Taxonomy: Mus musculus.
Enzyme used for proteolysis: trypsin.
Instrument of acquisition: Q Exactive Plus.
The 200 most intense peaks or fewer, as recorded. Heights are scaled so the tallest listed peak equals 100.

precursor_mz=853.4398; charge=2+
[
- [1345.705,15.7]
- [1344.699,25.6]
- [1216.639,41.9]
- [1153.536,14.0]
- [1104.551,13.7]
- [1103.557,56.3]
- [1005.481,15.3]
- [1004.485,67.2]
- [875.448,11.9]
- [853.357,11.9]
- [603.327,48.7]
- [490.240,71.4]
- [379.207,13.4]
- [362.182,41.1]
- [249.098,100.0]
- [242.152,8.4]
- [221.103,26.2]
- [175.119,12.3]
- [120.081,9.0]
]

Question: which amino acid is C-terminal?
Arginine, written R.

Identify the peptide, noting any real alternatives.
[Gln->pyro-Glu]-QHLQLVEDETELLR
How sure: 99%
Competing matches: none

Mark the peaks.
175.119,y1+
875.448,y7+
1004.485,y8+
1103.557,y9+
1216.639,y10+
1344.699,y11+
249.098,b2+
362.182,b3+
490.240,b4+
603.327,b5+
221.103,a2+
242.152,internal LQ
379.207,internal HLQ
1005.481,y8+ isotope
1104.551,y9+ isotope
1345.705,y11+ isotope

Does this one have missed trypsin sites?
No missed cleavages.

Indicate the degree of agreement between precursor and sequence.
Expected m/z 853.4414; deviation -1.9 ppm.

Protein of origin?
Microtubule cross-linking factor 3 (Mtcl3, Q6NZL0), residues 645 to 658.